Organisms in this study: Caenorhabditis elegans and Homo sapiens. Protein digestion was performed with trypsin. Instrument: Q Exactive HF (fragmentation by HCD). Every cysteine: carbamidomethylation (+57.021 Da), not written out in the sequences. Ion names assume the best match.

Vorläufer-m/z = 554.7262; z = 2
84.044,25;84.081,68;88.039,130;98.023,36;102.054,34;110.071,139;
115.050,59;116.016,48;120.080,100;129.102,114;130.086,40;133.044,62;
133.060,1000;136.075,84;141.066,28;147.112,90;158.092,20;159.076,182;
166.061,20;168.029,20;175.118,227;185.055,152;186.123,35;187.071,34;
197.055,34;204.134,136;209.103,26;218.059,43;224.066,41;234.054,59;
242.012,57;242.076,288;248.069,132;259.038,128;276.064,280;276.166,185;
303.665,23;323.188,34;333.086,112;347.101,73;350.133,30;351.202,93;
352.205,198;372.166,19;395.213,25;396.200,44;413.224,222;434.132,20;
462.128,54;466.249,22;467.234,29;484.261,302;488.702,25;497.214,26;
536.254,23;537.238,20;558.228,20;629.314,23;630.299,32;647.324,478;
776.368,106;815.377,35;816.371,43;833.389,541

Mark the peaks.
175.118 = y1; 276.166 = y2; 413.224 = y3; 484.261 = y4; 647.324 = y5; 776.368 = y6; 833.389 = y7; 497.214 = y8++; 276.064 = b2; 333.086 = b3; 462.128 = b4; 158.092 = y1-NH3; 395.213 = y3-H2O; 396.200 = y3-NH3; 466.249 = y4-H2O; 467.234 = y4-NH3; 629.314 = y5-H2O; 630.299 = y5-NH3; 815.377 = y7-H2O; 488.702 = y8-NH3++; 88.039 = a1; 248.069 = a2; 434.132 = a4; 159.076 = int GE-CO; 187.071 = int GE; 209.103 = int AH; 218.059 = int CG; 347.101 = int CGE; 350.133 = int GEY; 372.166 = int YAH; 84.044 = imm. E-H2O; 102.054 = imm. E; 110.071 = imm. H; 133.044 = imm. C(cam); 136.075 = imm. Y

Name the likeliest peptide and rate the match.
DCGEYAHTR - high

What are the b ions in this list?
b2, b3 and b4.

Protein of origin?
Small ribosomal subunit protein uS2m (MRPS2, Q9Y399, Homo sapiens), residues 161 to 169.